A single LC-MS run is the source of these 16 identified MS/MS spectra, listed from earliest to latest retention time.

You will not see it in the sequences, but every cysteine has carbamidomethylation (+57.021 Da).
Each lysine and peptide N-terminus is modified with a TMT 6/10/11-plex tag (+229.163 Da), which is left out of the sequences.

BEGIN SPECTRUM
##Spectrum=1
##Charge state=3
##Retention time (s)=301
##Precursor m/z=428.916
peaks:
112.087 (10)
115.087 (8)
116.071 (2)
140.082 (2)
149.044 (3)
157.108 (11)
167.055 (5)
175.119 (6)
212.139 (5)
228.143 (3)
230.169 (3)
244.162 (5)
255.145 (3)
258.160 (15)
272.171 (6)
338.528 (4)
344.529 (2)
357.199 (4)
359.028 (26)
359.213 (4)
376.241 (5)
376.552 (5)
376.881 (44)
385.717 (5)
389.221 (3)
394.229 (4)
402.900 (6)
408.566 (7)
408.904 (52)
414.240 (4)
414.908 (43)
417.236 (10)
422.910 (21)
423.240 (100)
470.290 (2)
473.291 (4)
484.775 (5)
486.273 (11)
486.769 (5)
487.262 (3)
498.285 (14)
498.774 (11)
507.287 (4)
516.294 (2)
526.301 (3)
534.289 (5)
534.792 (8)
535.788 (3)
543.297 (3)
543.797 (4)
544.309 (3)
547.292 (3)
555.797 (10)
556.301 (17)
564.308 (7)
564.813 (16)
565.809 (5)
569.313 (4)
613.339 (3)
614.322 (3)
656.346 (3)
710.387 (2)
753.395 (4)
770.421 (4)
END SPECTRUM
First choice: ERSARSPPR
Match probability: 95%
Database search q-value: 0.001
Observed mass: 1283.726 Da
Labelled peaks:
  175.119 y1
  272.171 y2
  770.421 y7
  385.717 y7^2+
  359.213 b1
  258.160 b2^2+
  507.287 b7^2+
  157.108 y1-18
  255.145 y2-17
  753.395 y7-17
  498.285 b2-17
  498.774 b7-17^2+
  422.910 precursor-18^3+
  423.240 precursor-17^3+
  112.087 R-17 immonium
  230.169 whole tag

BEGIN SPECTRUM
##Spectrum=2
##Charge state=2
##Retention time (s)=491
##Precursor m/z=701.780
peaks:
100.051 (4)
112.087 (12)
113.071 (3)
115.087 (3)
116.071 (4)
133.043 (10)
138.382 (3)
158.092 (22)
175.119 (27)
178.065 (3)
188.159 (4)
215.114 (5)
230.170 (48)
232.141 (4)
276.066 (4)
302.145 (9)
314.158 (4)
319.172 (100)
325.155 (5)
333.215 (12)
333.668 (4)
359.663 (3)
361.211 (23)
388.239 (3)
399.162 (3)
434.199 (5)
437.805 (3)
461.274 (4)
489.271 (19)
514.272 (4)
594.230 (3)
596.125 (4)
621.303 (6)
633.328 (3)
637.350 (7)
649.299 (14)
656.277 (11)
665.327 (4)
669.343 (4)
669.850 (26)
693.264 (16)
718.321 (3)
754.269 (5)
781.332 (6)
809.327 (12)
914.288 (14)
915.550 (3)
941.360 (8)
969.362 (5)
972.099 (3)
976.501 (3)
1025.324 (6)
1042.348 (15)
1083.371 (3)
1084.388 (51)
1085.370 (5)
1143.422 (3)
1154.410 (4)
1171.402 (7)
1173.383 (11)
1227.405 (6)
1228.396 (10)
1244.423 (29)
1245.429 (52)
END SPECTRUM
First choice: MQCCCDSGR
Match probability: 99%
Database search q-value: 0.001
Observed mass: 1401.545 Da
Labelled peaks:
  175.119 y1
  232.141 y2
  319.172 y3
  434.199 y4
  594.230 y5
  754.269 y6
  914.288 y7
  1042.348 y8
  361.211 b1
  489.271 b2
  649.299 b3
  809.327 b4
  969.362 b5
  1084.388 b6
  158.092 y1-17
  215.114 y2-17
  302.145 y3-17
  1025.324 y8-17
  333.215 a1
  461.274 a2
  621.303 a3
  781.332 a4
  941.360 a5
  693.264 precursor-17^2+
  276.066 internal-CD
  596.125 internal-CCCD
  112.087 R-17 immonium
  133.043 C(cam) immonium
  230.170 whole tag

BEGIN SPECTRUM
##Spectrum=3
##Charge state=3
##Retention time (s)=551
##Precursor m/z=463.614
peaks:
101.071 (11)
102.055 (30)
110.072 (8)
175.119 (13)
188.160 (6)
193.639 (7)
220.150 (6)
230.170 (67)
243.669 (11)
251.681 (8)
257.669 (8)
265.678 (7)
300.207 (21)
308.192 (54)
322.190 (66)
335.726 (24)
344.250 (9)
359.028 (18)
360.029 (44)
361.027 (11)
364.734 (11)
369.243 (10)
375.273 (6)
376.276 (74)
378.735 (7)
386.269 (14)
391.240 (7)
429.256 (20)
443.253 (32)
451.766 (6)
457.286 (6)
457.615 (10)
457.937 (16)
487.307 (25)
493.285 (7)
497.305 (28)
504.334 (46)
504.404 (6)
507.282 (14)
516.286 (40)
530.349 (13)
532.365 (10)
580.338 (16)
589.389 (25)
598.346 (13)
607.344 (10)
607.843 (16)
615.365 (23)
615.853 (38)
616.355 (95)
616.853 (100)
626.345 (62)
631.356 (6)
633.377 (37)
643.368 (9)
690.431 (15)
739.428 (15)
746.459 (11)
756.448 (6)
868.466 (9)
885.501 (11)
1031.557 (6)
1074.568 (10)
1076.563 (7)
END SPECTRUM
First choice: RQEIEQK
Match probability: 99%
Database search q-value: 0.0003
Observed mass: 1387.820 Da
Labelled peaks:
  376.276 y1
  504.334 y2
  633.377 y3
  746.459 y4
  386.269 b1
  193.639 b1^2+
  257.669 b2^2+
  643.368 b3
  322.190 b3^2+
  378.735 b4^2+
  885.501 b5
  443.253 b5^2+
  507.282 b6^2+
  487.307 y2-17
  615.365 y3-18
  616.355 y3-17
  497.305 b2-17
  626.345 b3-17
  739.428 b4-17
  868.466 b5-17
  457.937 precursor-17^3+
  101.071 Q immonium
  102.055 E immonium
  230.170 whole tag

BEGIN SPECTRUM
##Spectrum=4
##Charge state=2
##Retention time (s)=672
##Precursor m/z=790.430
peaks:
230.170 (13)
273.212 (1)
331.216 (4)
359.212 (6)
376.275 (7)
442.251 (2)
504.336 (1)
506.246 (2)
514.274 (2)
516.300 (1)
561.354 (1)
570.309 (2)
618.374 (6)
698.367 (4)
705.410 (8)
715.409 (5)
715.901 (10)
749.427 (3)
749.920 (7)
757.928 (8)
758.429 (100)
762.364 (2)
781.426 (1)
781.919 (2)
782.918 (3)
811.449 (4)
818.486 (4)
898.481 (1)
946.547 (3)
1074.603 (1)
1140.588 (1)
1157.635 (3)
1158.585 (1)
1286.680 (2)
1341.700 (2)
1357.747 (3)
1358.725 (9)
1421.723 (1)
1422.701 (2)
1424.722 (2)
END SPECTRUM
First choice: EM[Oxidation]QQLSGGQK
Match probability: 99%
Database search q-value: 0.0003
Observed mass: 1578.845 Da
Labelled peaks:
  376.275 y1
  504.336 y2
  561.354 y3
  618.374 y4
  705.410 y5
  818.486 y6
  946.547 y7
  1074.603 y8
  359.212 b1
  506.246 b2
  762.364 b4
  442.251 b2-64
  570.309 b3-64
  698.367 b4-64
  811.449 b5-64
  898.481 b6-64
  1140.588 b9-64
  331.216 a1
  758.429 precursor-64^2+
  781.426 precursor-18^2+
  781.919 precursor-17^2+
  230.170 whole tag

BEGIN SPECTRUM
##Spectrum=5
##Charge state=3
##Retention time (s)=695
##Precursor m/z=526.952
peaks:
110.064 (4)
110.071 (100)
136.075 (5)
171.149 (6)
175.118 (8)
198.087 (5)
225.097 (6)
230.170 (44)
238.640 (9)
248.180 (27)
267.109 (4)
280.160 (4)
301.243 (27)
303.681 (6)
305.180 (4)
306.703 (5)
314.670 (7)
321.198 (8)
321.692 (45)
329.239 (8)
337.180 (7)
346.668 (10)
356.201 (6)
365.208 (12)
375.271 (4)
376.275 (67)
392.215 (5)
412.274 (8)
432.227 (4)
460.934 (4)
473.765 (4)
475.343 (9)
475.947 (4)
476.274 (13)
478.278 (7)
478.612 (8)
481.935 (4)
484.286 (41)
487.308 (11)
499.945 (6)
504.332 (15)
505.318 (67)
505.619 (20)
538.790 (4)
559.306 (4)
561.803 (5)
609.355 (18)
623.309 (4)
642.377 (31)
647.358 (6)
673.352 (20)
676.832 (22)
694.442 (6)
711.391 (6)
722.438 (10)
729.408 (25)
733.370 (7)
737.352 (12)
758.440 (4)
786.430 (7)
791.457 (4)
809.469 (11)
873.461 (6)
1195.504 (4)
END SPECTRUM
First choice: VM[Oxidation]M[Oxidation]NLSHEK
Match probability: 99%
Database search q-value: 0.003
Observed mass: 1577.834 Da
Labelled peaks:
  376.275 y1
  505.318 y2
  642.377 y3
  321.692 y3^2+
  729.408 y4
  365.208 y4^2+
  329.239 b1
  476.274 b2
  623.309 b3
  737.352 b4
  487.308 y2-18
  356.201 y4-18^2+
  412.274 b2-64
  673.352 b4-64
  301.243 a1
  505.619 precursor-64^3+
  225.097 internal-SH
  267.109 internal-HE
  110.071 H immonium
  230.170 whole tag

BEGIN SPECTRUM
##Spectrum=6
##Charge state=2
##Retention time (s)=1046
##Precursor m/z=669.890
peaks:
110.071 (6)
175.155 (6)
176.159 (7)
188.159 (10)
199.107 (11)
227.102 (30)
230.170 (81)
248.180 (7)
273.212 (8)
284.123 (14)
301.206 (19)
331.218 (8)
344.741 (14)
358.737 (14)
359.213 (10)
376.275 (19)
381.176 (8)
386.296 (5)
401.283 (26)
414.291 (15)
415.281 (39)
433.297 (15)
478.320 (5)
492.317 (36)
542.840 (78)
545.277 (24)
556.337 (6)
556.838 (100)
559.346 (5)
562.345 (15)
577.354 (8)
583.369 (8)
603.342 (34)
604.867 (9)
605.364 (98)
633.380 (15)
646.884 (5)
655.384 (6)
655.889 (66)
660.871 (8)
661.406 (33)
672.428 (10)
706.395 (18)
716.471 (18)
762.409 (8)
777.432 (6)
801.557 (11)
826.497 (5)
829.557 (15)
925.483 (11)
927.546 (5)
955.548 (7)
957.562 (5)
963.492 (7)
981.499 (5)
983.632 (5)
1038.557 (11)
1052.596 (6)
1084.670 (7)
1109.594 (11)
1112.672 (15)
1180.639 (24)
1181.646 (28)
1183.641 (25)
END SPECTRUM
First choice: ALYEAGEK
Match probability: 90%
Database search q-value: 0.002
Observed mass: 1337.765 Da
Labelled peaks:
  376.275 y1
  562.345 y3
  633.380 y4
  762.409 y5
  925.483 y6
  1038.557 y7
  301.206 b1
  414.291 b2
  577.354 b3
  706.395 b4
  777.432 b5
  963.492 b7
  559.346 b3-18
  273.212 a1
  386.296 a2
  230.170 whole tag

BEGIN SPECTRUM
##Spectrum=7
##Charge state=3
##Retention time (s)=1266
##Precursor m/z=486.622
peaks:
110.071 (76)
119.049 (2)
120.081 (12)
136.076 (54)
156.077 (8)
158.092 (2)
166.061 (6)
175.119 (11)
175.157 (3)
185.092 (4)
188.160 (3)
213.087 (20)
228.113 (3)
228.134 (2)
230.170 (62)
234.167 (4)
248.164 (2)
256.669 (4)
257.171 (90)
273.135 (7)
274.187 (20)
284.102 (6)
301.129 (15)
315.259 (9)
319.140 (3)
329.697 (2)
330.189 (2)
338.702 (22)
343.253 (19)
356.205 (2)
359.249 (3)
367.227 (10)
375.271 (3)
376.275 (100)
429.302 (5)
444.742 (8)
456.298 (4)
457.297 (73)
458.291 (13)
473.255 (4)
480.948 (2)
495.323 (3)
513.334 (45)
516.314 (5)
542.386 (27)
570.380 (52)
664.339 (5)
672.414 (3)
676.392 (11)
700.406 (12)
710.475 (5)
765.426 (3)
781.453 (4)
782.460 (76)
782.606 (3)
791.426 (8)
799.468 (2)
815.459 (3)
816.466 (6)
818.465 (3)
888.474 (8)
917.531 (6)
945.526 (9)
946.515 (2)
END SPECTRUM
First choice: LNLPDYHK
Match probability: 99%
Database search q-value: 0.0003
Observed mass: 1456.844 Da
Labelled peaks:
  376.275 y1
  513.334 y2
  257.171 y2^2+
  676.392 y3
  338.702 y3^2+
  791.426 y4
  888.474 y5
  444.742 y5^2+
  343.253 b1
  457.297 b2
  570.380 b3
  782.460 b5
  945.526 b6
  359.249 y1-17
  495.323 y2-18
  330.189 y3-17^2+
  765.426 b5-17
  315.259 a1
  429.302 a2
  542.386 a3
  917.531 a6
  480.948 precursor-17^3+
  185.092 internal-PD-28
  213.087 internal-PD
  228.134 internal-NL
  273.135 internal-YH-28
  301.129 internal-YH
  110.071 H immonium
  136.076 Y immonium
  230.170 whole tag

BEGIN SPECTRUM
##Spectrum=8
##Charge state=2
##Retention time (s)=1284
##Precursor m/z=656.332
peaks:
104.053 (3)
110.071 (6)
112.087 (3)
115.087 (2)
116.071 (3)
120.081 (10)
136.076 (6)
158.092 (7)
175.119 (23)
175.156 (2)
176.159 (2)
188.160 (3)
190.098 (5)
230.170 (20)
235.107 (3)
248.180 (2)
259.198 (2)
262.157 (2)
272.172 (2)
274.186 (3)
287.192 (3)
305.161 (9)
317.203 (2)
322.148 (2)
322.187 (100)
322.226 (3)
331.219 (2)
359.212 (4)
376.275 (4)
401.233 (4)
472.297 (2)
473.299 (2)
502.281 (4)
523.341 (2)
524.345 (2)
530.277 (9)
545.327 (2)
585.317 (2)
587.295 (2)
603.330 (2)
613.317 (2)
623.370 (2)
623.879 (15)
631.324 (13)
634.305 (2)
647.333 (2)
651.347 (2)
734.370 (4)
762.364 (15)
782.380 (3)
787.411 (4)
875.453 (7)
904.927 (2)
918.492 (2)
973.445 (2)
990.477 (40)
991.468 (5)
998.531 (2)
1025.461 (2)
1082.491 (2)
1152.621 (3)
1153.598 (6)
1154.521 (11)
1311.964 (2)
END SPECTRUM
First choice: GNETMLDFR
Match probability: 99%
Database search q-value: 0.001
Observed mass: 1310.649 Da
Labelled peaks:
  175.119 y1
  322.187 y2
  782.380 y6
  1025.461 y8
  287.192 b1
  401.233 b2
  530.277 b3
  631.324 b4
  762.364 b5
  875.453 b6
  990.477 b7
  158.092 y1-17
  305.161 y2-17
  613.317 b4-18
  973.445 b7-17
  259.198 a1
  502.281 a3
  603.330 a4
  734.370 a5
  647.333 precursor-18^2+
  104.053 M immonium
  112.087 R-17 immonium
  120.081 F immonium
  230.170 whole tag

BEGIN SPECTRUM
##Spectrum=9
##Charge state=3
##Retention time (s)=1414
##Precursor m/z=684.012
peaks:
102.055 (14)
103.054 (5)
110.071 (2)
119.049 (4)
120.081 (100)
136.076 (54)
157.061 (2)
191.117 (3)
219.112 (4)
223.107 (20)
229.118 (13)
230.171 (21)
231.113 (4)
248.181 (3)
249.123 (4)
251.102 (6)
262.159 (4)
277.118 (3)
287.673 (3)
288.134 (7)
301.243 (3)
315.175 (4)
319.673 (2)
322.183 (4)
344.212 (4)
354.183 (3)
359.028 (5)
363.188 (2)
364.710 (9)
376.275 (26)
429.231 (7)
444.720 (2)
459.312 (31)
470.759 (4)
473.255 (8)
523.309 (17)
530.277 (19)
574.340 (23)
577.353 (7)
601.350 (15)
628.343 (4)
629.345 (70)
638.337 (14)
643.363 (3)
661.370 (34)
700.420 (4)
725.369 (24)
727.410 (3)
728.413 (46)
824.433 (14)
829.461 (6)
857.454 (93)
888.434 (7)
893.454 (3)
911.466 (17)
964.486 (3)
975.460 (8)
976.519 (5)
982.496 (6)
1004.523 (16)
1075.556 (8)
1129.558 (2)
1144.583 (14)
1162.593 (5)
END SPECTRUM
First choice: NEGVVEFASYSDM[Oxidation]K
Match probability: 99%
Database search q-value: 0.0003
Observed mass: 2049.014 Da
Labelled peaks:
  376.275 y1
  523.309 y2
  262.159 y2^2+
  638.337 y3
  319.673 y3^2+
  725.369 y4
  363.188 y4^2+
  888.434 y5
  444.720 y5^2+
  975.460 y6
  344.212 b1
  473.255 b2
  530.277 b3
  629.345 b4
  728.413 b5
  857.454 b6
  1004.523 b7
  1075.556 b8
  1162.593 b9
  459.312 y2-64
  574.340 y3-64
  287.673 y3-64^2+
  661.370 y4-64
  354.183 y4-18^2+
  824.433 y5-64
  911.466 y6-64
  1144.583 b9-18
  601.350 a4
  700.420 a5
  829.461 a6
  191.117 internal-FA-28
  219.112 internal-FA
  223.107 internal-SY-28
  229.118 internal-VE
  249.123 internal-EF-28
  251.102 internal-SY
  277.118 internal-EF
  102.055 E immonium
  120.081 F immonium
  136.076 Y immonium
  230.171 whole tag

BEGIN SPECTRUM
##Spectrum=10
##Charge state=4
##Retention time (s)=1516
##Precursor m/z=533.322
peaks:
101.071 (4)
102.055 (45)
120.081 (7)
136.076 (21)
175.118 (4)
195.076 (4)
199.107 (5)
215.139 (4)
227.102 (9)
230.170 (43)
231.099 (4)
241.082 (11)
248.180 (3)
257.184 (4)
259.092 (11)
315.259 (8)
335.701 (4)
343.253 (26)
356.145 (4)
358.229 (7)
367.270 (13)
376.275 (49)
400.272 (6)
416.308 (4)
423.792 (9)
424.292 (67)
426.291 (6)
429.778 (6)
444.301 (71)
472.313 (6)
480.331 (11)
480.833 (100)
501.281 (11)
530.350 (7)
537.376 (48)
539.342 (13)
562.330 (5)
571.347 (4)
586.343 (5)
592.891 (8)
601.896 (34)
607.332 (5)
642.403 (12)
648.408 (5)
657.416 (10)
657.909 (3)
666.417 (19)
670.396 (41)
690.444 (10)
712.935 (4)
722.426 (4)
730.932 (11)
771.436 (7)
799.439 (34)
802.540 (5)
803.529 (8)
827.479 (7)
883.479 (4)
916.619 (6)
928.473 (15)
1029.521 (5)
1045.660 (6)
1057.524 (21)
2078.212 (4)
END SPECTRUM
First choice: LTPEEEEILNKK
Match probability: 99%
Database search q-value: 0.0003
Observed mass: 2129.259 Da
Labelled peaks:
  376.275 y1
  367.270 y2^2+
  424.292 y3^2+
  480.833 y4^2+
  537.376 y5^2+
  601.896 y6^2+
  666.417 y7^2+
  730.932 y8^2+
  343.253 b1
  444.301 b2
  670.396 b4
  799.439 b5
  928.473 b6
  1057.524 b7
  592.891 y6-18^2+
  657.416 y7-18^2+
  657.909 y7-17^2+
  722.426 y8-17^2+
  426.291 b2-18
  315.259 a1
  416.308 a2
  642.403 a4
  199.107 internal-TP
  227.102 internal-PE
  231.099 internal-EE-28
  241.082 internal-EE-18
  259.092 internal-EE
  356.145 internal-PEE
  102.055 E immonium
  230.170 whole tag

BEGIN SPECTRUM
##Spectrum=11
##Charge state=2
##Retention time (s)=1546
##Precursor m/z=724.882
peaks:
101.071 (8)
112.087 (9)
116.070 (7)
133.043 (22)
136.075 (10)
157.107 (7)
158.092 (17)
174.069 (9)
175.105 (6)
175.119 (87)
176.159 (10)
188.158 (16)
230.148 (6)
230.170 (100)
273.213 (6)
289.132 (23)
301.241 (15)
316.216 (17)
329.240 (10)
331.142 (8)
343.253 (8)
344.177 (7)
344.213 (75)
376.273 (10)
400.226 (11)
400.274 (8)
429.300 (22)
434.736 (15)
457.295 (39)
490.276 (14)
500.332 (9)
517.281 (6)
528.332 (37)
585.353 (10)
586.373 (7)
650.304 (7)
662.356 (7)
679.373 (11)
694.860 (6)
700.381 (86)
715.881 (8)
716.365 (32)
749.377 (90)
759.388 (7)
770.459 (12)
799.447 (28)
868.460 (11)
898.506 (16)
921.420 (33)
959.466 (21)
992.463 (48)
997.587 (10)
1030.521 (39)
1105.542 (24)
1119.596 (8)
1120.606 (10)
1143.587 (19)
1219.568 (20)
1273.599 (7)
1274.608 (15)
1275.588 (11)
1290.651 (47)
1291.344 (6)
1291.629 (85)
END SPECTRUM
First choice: NLAGDVCAIMR
Match probability: 99%
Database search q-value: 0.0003
Observed mass: 1447.749 Da
Labelled peaks:
  175.119 y1
  490.276 y4
  650.304 y5
  749.377 y6
  921.420 y8
  992.463 y9
  1105.542 y10
  344.213 b1
  457.295 b2
  528.332 b3
  585.353 b4
  700.381 b5
  799.447 b6
  959.466 b7
  1030.521 b8
  1143.587 b9
  157.107 y1-18
  158.092 y1-17
  289.132 y2-17
  316.216 a1
  429.300 a2
  500.332 a3
  715.881 precursor-18^2+
  716.365 precursor-17^2+
  331.142 internal-VCA
  112.087 R-17 immonium
  133.043 C(cam) immonium
  230.170 whole tag

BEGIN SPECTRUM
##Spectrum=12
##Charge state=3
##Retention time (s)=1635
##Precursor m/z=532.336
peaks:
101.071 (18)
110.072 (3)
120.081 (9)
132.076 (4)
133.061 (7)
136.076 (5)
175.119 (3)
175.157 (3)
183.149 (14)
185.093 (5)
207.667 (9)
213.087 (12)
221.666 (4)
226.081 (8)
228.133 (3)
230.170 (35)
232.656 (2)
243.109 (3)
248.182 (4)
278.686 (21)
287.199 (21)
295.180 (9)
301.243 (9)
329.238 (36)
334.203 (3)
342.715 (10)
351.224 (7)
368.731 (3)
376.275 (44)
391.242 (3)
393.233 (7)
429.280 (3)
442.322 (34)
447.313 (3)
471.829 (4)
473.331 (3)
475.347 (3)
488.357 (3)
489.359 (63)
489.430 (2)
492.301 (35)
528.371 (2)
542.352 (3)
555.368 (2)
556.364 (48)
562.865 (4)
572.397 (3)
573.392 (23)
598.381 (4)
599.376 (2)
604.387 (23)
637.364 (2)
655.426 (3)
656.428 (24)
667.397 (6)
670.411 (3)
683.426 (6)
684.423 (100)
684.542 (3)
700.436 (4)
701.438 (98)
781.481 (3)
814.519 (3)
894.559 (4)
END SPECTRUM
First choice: VINQPLPDLK
Match probability: 99%
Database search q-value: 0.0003
Observed mass: 1593.986 Da
Labelled peaks:
  376.275 y1
  489.359 y2
  604.387 y3
  701.438 y4
  351.224 y4^2+
  814.519 y5
  329.238 b1
  442.322 b2
  556.364 b3
  684.423 b4
  781.481 b5
  894.559 b6
  683.426 y4-18
  667.397 b4-17
  301.243 a1
  528.371 a3
  656.428 a4
  185.093 internal-PD-28
  213.087 internal-PD
  228.133 internal-IN
  243.109 internal-NQ
  101.071 Q immonium
  230.170 whole tag

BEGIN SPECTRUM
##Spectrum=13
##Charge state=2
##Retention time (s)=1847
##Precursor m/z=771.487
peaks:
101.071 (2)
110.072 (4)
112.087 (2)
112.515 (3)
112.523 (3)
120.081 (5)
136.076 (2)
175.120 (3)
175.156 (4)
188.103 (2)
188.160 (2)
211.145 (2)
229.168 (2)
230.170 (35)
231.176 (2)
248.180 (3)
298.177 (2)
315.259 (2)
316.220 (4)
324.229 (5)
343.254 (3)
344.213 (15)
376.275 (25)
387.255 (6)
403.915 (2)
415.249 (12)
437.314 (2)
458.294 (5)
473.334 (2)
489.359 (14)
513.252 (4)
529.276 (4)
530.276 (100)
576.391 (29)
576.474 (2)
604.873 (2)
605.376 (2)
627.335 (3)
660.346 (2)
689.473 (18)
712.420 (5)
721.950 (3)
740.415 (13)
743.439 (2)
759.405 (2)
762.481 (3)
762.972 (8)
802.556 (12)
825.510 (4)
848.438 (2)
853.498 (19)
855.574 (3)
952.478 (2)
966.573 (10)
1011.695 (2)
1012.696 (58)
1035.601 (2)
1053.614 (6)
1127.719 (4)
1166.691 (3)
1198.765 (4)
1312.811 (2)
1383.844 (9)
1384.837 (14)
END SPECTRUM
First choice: NADPLLISLK
Match probability: 99%
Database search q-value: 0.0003
Observed mass: 1540.959 Da
Labelled peaks:
  376.275 y1
  489.359 y2
  576.391 y3
  689.473 y4
  802.556 y5
  1012.696 y7
  1127.719 y8
  1198.765 y9
  344.213 b1
  415.249 b2
  530.276 b3
  627.335 b4
  740.415 b5
  853.498 b6
  966.573 b7
  1053.614 b8
  1166.691 b9
  513.252 b3-17
  1035.601 b8-18
  316.220 a1
  387.255 a2
  712.420 a5
  762.481 precursor-18^2+
  762.972 precursor-17^2+
  211.145 internal-PL
  324.229 internal-PLL
  437.314 internal-PLLI
  230.170 whole tag

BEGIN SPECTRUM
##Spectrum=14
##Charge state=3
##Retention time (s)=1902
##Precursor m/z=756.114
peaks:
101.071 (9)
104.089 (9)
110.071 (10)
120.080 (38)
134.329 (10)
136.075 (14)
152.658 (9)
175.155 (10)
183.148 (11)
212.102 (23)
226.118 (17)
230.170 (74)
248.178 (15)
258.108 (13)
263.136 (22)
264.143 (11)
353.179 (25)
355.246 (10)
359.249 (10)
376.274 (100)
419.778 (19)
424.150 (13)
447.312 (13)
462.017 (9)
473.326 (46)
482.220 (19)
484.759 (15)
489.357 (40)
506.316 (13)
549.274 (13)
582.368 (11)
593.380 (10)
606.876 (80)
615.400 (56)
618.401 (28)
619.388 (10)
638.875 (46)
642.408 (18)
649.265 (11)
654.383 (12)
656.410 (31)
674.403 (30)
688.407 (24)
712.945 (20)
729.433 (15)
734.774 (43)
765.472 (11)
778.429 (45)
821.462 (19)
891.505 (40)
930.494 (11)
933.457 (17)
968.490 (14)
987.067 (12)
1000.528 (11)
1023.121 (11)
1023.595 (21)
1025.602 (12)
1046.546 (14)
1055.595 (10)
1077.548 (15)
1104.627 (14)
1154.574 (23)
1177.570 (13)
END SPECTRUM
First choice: M[Oxidation]KPALFNVLCEIK
Match probability: 99%
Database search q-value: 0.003
Observed mass: 2265.320 Da
Labelled peaks:
  376.274 y1
  489.357 y2
  618.401 y3
  778.429 y4
  891.505 y5
  1104.627 y7
  638.875 b7^2+
  688.407 b8^2+
  359.249 y1-17
  734.774 precursor-64^3+
  120.080 F immonium
  230.170 whole tag

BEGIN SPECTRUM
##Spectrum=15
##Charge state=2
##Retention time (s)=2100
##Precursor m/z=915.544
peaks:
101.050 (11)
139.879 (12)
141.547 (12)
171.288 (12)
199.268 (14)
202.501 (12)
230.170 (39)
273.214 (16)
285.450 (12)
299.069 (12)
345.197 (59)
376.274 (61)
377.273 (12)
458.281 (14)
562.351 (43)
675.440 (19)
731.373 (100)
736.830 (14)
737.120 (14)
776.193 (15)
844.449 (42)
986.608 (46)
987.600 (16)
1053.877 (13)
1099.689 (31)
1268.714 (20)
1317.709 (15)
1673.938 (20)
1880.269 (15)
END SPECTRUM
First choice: DIGTDLPTLLWK
Match probability: 99%
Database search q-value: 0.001
Observed mass: 1829.073 Da
Labelled peaks:
  376.274 y1
  562.351 y2
  675.440 y3
  986.608 y6
  1099.689 y7
  345.197 b1
  458.281 b2
  731.373 b5
  844.449 b6
  1268.714 b10
  230.170 whole tag

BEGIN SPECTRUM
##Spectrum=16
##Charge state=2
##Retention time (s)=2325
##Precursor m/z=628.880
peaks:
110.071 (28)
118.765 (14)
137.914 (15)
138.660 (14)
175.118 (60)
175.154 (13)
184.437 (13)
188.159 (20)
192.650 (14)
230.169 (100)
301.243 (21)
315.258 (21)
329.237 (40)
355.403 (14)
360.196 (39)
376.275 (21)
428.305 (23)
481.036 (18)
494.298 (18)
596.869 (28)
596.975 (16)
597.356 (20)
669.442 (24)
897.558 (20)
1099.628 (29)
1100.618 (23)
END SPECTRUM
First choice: VVLQIDNAR
Match probability: 98%
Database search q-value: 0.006
Observed mass: 1255.745 Da
Labelled peaks:
  175.118 y1
  360.196 y3
  329.237 b1
  428.305 b2
  669.442 b4
  897.558 b6
  301.243 a1
  230.169 whole tag

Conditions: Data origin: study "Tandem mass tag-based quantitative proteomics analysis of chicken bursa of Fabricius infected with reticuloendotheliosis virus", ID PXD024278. The material is from Gallus gallus. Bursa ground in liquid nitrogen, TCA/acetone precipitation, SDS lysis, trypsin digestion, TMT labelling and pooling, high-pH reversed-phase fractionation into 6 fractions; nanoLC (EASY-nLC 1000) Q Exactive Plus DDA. Sample details: strain: specific-pathogen-free chicken; material: bursa of Fabricius; fraction: 8. Digestion enzyme: trypsin. The peptide ions were fragmented by HCD; the mass spectrometer was Q Exactive Plus.